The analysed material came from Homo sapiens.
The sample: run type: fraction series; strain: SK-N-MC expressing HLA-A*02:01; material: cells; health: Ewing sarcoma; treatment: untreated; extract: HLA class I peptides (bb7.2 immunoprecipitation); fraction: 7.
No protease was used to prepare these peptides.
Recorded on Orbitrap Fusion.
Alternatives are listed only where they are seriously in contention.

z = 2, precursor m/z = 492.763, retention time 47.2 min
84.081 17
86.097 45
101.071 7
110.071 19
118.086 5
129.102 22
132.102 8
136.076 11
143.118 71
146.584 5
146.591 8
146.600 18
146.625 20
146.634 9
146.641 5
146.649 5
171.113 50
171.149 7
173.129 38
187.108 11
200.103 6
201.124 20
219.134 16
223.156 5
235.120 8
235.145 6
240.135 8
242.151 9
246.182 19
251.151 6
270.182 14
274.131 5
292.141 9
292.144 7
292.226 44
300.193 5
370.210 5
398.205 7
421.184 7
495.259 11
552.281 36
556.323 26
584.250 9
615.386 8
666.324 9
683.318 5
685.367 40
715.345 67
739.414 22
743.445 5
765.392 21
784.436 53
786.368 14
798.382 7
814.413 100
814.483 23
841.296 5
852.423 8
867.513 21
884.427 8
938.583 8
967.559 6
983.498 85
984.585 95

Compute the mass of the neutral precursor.
In daltons, 983.511, from (m/z − 1.00728) × 2.

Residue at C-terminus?
Leucine or isoleucine, symbol L/I.

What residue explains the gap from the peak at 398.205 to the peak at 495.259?
Gap: 97.054 | Match: proline (P) | Residue mass: 97.053

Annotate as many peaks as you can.
132.102 -> y(1) +I, 398.205 -> y(3) +HE, 495.259 -> y(4) +P, 552.281 -> y(5) +G, 715.345 -> y(6) +Y, 814.413 -> y(7) +V, 171.113 -> b(2) +AV, 270.182 -> b(3) +V, 143.118 -> a(2), 292.141 -> int. GPH, 421.184 -> int. GPHE, 86.097 -> immonium L/I, 110.071 -> immonium H, 136.076 -> immonium Y

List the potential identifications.
AVVYGPHEI
Confidence: 99%
Could also be: none

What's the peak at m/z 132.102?
Peak m/z 132.102 -> y(1): the last residue (I), charge 1+.

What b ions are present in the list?
b2 and b3.

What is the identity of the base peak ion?
You are looking at y(7) at m/z 814.413, which corresponds to the last 7 residues (VYGPHEI), charge 1+.